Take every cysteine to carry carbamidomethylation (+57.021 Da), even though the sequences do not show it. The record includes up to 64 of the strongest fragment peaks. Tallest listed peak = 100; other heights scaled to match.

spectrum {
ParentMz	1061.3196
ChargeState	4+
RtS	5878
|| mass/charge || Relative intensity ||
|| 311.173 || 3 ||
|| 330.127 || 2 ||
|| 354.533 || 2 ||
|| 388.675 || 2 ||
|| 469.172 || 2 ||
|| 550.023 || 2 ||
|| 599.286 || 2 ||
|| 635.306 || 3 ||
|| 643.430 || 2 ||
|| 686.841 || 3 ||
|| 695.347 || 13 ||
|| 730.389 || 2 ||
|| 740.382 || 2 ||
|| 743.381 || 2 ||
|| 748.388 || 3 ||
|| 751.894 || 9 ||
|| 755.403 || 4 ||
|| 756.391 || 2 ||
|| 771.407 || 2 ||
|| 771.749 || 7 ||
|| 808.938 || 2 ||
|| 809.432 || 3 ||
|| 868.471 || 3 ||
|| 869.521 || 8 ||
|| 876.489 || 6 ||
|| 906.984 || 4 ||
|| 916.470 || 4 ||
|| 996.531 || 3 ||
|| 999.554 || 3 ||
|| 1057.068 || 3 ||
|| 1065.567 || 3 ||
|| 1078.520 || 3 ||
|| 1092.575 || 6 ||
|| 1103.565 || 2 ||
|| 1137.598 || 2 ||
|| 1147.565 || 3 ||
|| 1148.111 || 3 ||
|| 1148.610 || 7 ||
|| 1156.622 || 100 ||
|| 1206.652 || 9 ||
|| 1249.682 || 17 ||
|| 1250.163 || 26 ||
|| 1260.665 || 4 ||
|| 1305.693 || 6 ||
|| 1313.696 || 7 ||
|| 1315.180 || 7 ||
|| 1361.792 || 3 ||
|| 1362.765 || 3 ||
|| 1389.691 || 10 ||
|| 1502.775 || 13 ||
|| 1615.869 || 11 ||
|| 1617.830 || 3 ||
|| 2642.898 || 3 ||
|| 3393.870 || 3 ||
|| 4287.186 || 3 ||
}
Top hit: LESFSALKPEASELLQSVPSMFNFRAPPNALPENLLRK as its M+1 isotope [strong, 90%]
Cleavages seen: 12 of 37
Protein match: Histone-lysine N-methyltransferase MECOM (MECOM, Q03112)
Species: Homo sapiens
Measured neutral mass: 4241.249 Da (M+1 peak)
Order taken from the database: L1-A6, P9-S12, S17-V18, P19-A26, P27-L31, P32-E33, N34-K38
Annotated peaks: 643.430 is y5, 869.521 is y7, 1361.792 is y12, 1156.622 is y20^2+, 771.407 is y20^3+, 1249.682 is y22^2+, 1313.696 is y23^2+, 635.306 is b6, 748.388 is b7, 876.489 is b8, 1260.665 is b12, 1389.691 is b13, 695.347 is b13^2+, 1502.775 is b14, 751.894 is b14^2+, 1615.869 is b15, 1148.111 is y20-NH3^2+, 730.389 is b7-H2O, 686.841 is b13-NH3^2+, 743.381 is b14-NH3^2+, 906.984 is b17-H2O^2+, 771.749 is y20^3+ iso1, 1148.610 is y20-NH3^2+ iso1

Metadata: Origin (species): Homo sapiens. Conditions of this sample: strain: U2OS; treatment: untreated; time: 0 h; extract: His10-SUMO-2 conjugate purification (denaturing). Digestion was done with trypsin. The peptide ions were fragmented by HCD.